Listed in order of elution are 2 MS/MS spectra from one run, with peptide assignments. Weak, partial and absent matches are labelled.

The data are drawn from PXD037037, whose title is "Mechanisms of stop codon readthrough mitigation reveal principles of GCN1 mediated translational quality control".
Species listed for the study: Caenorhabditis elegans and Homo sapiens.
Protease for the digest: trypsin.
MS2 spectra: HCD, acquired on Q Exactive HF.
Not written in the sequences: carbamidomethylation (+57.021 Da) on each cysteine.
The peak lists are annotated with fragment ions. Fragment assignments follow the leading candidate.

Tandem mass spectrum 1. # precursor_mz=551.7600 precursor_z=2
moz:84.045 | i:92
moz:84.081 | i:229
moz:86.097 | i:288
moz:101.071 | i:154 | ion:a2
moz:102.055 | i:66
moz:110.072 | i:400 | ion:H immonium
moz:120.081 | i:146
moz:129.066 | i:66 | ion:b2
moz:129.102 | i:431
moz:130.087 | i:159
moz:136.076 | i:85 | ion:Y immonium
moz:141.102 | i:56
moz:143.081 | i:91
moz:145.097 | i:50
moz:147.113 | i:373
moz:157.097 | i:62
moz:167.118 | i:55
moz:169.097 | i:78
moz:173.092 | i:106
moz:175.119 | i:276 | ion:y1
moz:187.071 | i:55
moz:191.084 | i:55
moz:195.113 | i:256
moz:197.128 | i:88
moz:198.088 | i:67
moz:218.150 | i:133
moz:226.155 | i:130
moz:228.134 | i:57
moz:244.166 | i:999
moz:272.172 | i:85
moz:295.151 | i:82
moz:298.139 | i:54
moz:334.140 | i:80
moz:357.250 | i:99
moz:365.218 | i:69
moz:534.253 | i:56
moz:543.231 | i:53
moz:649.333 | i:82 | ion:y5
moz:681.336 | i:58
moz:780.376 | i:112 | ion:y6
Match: GAGHMVPYDR 60%

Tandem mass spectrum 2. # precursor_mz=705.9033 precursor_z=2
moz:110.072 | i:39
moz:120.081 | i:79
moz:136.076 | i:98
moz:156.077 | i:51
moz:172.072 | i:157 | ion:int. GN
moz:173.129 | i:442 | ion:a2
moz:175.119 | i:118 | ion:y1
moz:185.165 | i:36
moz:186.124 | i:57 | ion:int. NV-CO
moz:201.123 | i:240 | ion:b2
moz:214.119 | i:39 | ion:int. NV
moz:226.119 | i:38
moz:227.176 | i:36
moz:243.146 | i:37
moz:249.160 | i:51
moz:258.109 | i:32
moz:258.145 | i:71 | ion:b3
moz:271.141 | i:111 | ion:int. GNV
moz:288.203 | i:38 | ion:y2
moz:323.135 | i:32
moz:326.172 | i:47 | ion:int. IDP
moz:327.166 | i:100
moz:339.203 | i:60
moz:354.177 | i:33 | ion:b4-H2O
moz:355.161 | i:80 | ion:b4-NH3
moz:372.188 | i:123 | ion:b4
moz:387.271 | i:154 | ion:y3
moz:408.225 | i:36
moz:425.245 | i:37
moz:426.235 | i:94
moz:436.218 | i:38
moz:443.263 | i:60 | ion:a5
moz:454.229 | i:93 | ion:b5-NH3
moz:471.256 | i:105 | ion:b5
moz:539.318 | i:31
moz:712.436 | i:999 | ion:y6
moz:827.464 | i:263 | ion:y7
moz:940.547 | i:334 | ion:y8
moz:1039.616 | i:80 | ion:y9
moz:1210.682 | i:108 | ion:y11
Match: SLGNVIDPLDVIR 99%
Molecular formula: C62H107N17O20 | Mass error: +3.0 ppm | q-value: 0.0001 | Protein match: Valine--tRNA ligase (glp-4, Q9U1Q4) | Residues the ladder does not order: S1-L2, P8-D10